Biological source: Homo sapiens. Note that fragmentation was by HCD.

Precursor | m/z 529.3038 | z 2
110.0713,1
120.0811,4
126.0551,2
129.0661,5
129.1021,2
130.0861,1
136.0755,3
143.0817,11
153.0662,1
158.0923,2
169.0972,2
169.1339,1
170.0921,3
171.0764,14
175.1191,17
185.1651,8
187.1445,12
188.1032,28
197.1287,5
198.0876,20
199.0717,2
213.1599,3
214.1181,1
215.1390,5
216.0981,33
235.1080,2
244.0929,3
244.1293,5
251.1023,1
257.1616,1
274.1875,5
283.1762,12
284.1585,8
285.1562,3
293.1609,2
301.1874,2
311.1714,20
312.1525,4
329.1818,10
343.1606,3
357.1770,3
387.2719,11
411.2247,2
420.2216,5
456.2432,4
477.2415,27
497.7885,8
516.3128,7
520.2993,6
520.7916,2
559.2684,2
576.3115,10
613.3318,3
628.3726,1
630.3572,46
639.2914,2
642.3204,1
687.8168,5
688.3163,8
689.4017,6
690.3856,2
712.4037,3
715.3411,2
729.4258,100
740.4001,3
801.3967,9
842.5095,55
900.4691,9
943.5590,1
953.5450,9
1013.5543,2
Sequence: NTIVNELVR
Conf.: 99%
Modified residues: none; Error: +0.3 ppm; Matched intensity: 68%; Bond coverage: 8 of 8; Order taken from the database: none
Assigned peaks: [(175.1191, "y1+"), (274.1875, "y2+"), (387.2719, "y3+"), (516.3128, "y4+"), (630.3572, "y5+"), (729.4258, "y6+"), (842.5095, "y7+"), (943.5590, "y8+"), (216.0981, "b2+"), (329.1818, "b3+"), (158.0923, "y1-NH3+"), (257.1616, "y2-NH3+"), (613.3318, "y5-NH3+"), (712.4037, "y6-NH3+"), (198.0876, "b2-H2O+"), (199.0717, "b2-NH3+"), (311.1714, "b3-H2O+"), (312.1525, "b3-NH3+"), (411.2247, "b4-NH3+"), (188.1032, "a2+"), (301.1874, "a3+"), (520.2993, "parent-H2O++"), (520.7916, "parent-NH3++"), (185.1651, "int(IV-CO)"), (187.1445, "int(TI-CO)"), (197.1287, "int(TI-H2O)"), (213.1599, "int(IV)"), (214.1181, "int(VN)"), (215.1390, "int(TI)"), (244.0929, "int(NE)"), (343.1606, "int(VNE)"), (357.1770, "int(NEL)"), (456.2432, "int(IVNE)")]